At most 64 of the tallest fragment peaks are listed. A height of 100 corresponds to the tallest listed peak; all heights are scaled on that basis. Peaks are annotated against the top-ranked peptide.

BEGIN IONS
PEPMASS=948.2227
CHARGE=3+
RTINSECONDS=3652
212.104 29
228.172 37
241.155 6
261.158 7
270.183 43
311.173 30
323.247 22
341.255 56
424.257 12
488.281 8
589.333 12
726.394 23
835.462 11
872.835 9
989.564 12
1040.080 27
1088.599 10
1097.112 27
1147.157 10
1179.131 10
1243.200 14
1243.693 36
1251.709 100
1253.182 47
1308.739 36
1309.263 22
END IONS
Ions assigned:
PN internal: 212.104
b2+: 228.172
y2+: 261.158
PNV internal: 311.173
b3-H2O+: 323.247
b3+: 341.255
LPNV internal: 424.257
y4+: 488.281
y5+: 589.333
y6+: 726.394
y17++: 989.564
y18++: 1040.080
y22-NH3++: 1243.200
y22-NH3++ M+1: 1243.693
y22++: 1251.709
Top candidate: VKLPNVLTTPIRPDLVNFVHTNLNK, probability 90%
Modified residues: none; Molecular formula: C130H216N36O35; Error: +8.2 ppm; Protein: Large ribosomal subunit protein uL4 (rpl4, Q54Z69); Protein's organism: Dictyostelium discoideum

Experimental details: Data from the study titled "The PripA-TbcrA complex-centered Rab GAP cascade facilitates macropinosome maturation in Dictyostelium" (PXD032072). The sample analysed here came from Dictyostelium discoideum. Proteolytic enzyme: trypsin. Mass spectrometer Q Exactive, fragmentation HCD.